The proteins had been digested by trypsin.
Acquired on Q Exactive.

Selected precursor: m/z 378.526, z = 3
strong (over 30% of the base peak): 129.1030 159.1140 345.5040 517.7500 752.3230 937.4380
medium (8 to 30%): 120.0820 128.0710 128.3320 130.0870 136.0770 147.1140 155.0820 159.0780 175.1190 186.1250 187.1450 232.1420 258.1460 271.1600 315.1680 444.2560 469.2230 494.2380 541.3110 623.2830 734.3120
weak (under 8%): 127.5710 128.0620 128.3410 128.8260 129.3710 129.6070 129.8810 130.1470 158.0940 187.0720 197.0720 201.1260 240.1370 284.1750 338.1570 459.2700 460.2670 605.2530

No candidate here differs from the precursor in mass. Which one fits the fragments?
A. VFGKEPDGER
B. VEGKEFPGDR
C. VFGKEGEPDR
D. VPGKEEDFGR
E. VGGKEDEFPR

D

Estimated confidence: 0.99
Fragment assignments: 120.08 Imm-F, 158.09 y1-NH3, 175.12 y1, 232.14 y2, 315.17 internal GKE, 345.50 y9^3, 469.22 y8^2, 494.24 y4, 517.75 y9^2, 623.28 y5, 734.31 y6-H2O, 752.32 y6, 937.44 y8